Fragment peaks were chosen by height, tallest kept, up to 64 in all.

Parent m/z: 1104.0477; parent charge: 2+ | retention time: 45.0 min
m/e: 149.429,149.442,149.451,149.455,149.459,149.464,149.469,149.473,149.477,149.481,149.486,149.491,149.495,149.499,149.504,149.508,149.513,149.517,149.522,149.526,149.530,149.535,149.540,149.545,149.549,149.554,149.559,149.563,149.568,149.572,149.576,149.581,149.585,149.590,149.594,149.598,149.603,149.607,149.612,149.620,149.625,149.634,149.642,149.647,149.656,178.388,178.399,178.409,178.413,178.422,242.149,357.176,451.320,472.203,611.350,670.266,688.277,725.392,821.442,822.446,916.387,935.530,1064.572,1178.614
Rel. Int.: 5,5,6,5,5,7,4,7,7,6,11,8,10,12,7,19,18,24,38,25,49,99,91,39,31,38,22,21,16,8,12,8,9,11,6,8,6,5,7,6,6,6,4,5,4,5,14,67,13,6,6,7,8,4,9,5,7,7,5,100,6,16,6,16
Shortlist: {"SDLQDELDINELPNC[+57.0215]K[+304.2071]": 0.99}
PTMs: carbamidomethylation on C15 and a TMTpro tag on K16
Intensity explained: 17%
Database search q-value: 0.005
From protein: Serine/threonine-protein phosphatase 4 regulatory subunit 1 (PPP4R1, Q8TF05)
Neutral mass: 2206.081 Da
Marked peaks: 451.320 [y1+], 611.350 [y2+], 725.392 [y3+], 822.446 [y4+], 935.530 [y5+], 1064.572 [y6+], 1178.614 [y7+], 688.277 [b6+], 916.387 [b8+], 670.266 [b6-H2O+]

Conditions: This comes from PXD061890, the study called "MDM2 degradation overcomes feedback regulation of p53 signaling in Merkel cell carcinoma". The sample derives from Homo sapiens. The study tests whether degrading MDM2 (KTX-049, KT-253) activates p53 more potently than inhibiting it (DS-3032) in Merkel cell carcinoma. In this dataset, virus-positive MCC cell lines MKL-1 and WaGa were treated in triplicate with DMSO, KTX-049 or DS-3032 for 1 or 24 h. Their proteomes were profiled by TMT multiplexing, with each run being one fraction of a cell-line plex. The enzyme used for digestion was trypsin. Fragmentation: HCD; instrument: Orbitrap Fusion Lumos.